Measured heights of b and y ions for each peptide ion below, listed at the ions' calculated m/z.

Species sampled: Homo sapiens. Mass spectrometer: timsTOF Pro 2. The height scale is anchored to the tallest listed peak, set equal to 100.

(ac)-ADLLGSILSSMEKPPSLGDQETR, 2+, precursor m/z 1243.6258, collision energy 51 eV
455.250 (82.8%) = b4,
533.268 (100.0%) = y4,
599.304 (89.6%) = b6,
705.316 (93.1%) = y6,
1099.538 (37.9%) = y10

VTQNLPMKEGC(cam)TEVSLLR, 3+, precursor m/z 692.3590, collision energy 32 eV
288.203 (27.9%) = y2,
329.182 (67.1%) = b3,
443.225 (12.7%) = b4,
488.319 (65.8%) = y4,
521.273 (35.4%) = b9^2+,
556.309 (49.4%) = b5,
587.388 (100.0%) = y5,
646.337 (32.9%) = y11^2+,
711.858 (13.9%) = y12^2+,
716.430 (44.3%) = y6,
760.384 (58.3%) = y13^2+,
816.926 (75.9%) = y14^2+,
817.478 (40.5%) = y7,
873.948 (51.9%) = y15^2+,
988.501 (50.6%) = y17^2+,
1034.530 (32.9%) = y9,
1098.561 (59.5%) = b10,
1163.573 (72.2%) = y10,
1359.640 (25.3%) = b12,
1422.708 (26.6%) = y12

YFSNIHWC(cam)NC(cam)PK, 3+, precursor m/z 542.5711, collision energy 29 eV
404.196 (44.1%) = y3,
501.208 (100.0%) = y7^2+,
518.239 (60.3%) = y4,
557.750 (51.5%) = y8^2+,
658.287 (19.1%) = y10^2+,
731.821 (22.1%) = y11^2+,
864.349 (60.3%) = y6,
1001.408 (16.2%) = y7,
1228.535 (16.2%) = y9,
1315.567 (54.4%) = y10

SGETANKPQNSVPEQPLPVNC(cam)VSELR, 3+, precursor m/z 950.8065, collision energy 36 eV
446.188 (63.9%) = b5,
504.278 (13.3%) = y4,
537.274 (27.7%) = y9^2+,
557.760 (38.5%) = b11^2+,
642.342 (59.0%) = y11^2+,
688.326 (27.7%) = b7,
706.372 (50.6%) = y12^2+,
784.371 (28.9%) = b15^2+,
785.379 (28.9%) = b8,
819.419 (100.0%) = y14^2+,
889.439 (67.5%) = b17^2+,
913.437 (12.0%) = b9,
987.500 (84.3%) = b19^2+,
1073.541 (49.4%) = y9,
1114.512 (51.8%) = b11,
1213.581 (68.7%) = b12,
1283.678 (28.9%) = y11,
1567.735 (12.0%) = b15,
1637.832 (13.3%) = y14

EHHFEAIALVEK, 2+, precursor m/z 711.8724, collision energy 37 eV
147.113 (98.9%) = y1,
267.109 (63.0%) = b2,
276.155 (71.7%) = y2,
375.224 (38.0%) = y3,
404.168 (63.0%) = b3,
488.308 (53.3%) = y4,
551.236 (25.0%) = b4,
559.345 (100.0%) = y5,
672.429 (51.1%) = y6,
680.279 (80.4%) = b5,
743.466 (51.1%) = y7,
751.316 (12.0%) = b6,
864.400 (23.9%) = b7,
872.509 (27.2%) = y8,
935.437 (12.0%) = b8,
1019.577 (39.1%) = y9,
1048.521 (21.7%) = b9,
1147.589 (70.7%) = b10,
1156.636 (47.8%) = y10,
1276.632 (38.0%) = b11

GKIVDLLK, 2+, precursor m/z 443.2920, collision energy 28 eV
260.197 (13.0%) = y2,
299.208 (66.2%) = b3,
373.281 (67.5%) = y3,
398.276 (50.6%) = b4,
488.308 (55.9%) = y4,
513.303 (93.5%) = b5,
587.376 (100.0%) = y5,
626.387 (57.1%) = b6,
700.460 (71.4%) = y6